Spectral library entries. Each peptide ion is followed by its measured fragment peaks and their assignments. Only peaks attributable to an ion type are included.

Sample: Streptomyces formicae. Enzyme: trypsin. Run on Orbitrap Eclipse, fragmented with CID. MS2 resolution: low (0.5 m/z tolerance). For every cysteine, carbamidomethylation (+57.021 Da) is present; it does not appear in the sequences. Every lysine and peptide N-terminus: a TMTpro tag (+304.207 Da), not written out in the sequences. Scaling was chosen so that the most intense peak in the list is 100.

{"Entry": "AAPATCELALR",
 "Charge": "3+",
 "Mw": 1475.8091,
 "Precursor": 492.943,
 "msms": [[175.06,4,"y1+"],[288.16,6,"y2+"],[358.71,6,"b5++"],[359.25,13,"y3+"],[360.23,1,"y3+ M+1"],[381.22,4,"y6++"],[429.75,7,"b6-H2O++"],[431.70,8,"y7++"],[447.31,14,"b2+"],[448.26,2,"b2+ M+1"],[472.35,11,"y4+"],[473.26,1,"y4+ M+1"],[486.99,100,"precursor-H2O+++"],[506.81,8,"y9-H2O++"],[515.79,2,"y9++"],[559.84,12,"b8++"],[595.46,19,"b9++"],[601.45,8,"y5+"],[602.42,2,"y5+ M+1"],[615.36,8,"b4+"],[616.40,2,"b4+ M+1"],[651.90,6,"b10++"],[716.46,2,"b5+"],[761.44,6,"y6+"],[762.40,2,"y6+ M+1"]]}
P(correct): 99%

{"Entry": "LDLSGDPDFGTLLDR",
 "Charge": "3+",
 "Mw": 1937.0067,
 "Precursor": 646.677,
 "msms": [[290.23,12,"y2+"],[403.26,22,"y3+"],[418.33,19,"b1+"],[508.29,24,"y9-H2O++"],[516.35,15,"y4+"],[517.33,100,"y9++"],[533.35,38,"b2+"],[534.30,16,"b2+ M+1"],[550.43,18,"b8-H2O++"],[594.41,9,"y11-H2O++"],[603.36,12,"y11++"],[617.43,12,"y5+"],[632.81,26,"b9++"],[637.81,12,"y12-H2O++"],[674.45,39,"y6+"],[675.40,19,"y6+ M+1"],[711.92,13,"b11++"],[733.50,12,"b4+"],[790.49,9,"b5+"],[821.55,10,"y7+"],[824.93,10,"b13++"],[905.50,93,"b6+"],[906.50,54,"b6+ M+1"],[1033.56,32,"y9+"],[1117.58,8,"b8+"]]}
P(correct): 99%

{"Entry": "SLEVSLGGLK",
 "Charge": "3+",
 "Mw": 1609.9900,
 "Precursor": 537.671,
 "msms": [[396.31,4,"y5++"],[410.76,3,"b5++"],[451.32,93,"y1+"],[458.29,26,"b6-H2O++"],[467.45,17,"b6++"],[495.81,40,"b7++"],[524.30,81,"b8++"],[564.43,12,"y2+"],[565.33,3,"y2+ M+1"],[580.90,100,"b9++"],[603.45,5,"y3-H2O+"],[621.46,21,"y3+"],[660.41,15,"y4-H2O+"],[661.34,6,"y4-H2O+ M+1"],[678.42,28,"y4+"],[679.38,4,"y4+ M+1"],[733.47,7,"b4+"],[802.50,4,"b5-H2O+"],[820.51,4,"b5+"],[1047.59,6,"b8+"]]}
P(correct): 99%

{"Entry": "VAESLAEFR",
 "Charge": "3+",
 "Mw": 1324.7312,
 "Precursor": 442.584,
 "msms": [[175.08,2,"y1+"],[261.71,3,"y4++"],[318.15,10,"y5++"],[322.15,13,"y2+"],[346.18,8,"b4++"],[361.70,12,"y6++"],[393.70,89,"b5-H2O++"],[402.78,73,"b5++"],[436.63,11,"precursor-H2O+++"],[451.23,33,"y3+"],[452.29,7,"y3+ M+1"],[475.36,6,"b2+"],[502.79,5,"b7++"],[522.29,100,"y4+"],[523.25,18,"y4+ M+1"],[604.35,14,"b3+"],[605.48,4,"b3+ M+1"],[635.50,4,"y5+"],[636.45,2,"y5+ M+1"],[673.38,18,"b4-H2O+"],[674.36,2,"b4-H2O+ M+1"],[691.48,24,"b4+"],[692.50,4,"b4+ M+1"],[722.36,5,"y6+"],[804.50,2,"b5+"]]}
P(correct): 99%

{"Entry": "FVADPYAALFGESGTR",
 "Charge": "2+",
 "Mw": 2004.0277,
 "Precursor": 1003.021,
 "msms": [[420.29,4,"y4+"],[424.35,5,"a1+"],[452.33,16,"b1+"],[453.29,5,"b1+ M+1"],[551.40,14,"b2+"],[552.43,3,"b2+ M+1"],[606.35,3,"y6+"],[622.48,9,"b3+"],[623.42,4,"b3+ M+1"],[737.47,100,"b4+"],[738.44,52,"b4+ M+1"],[753.48,4,"y7+"],[866.50,4,"y8+"],[937.54,4,"y9+"],[1068.58,3,"b7+"],[1139.65,4,"b8+"],[1251.69,4,"y12-NH3+"],[1252.69,5,"b9+"],[1268.74,83,"y12+"],[1383.68,6,"y13+"],[1454.74,6,"y14+"],[1553.74,5,"y15+"],[1701.87,4,"a14+"]]}
P(correct): 99%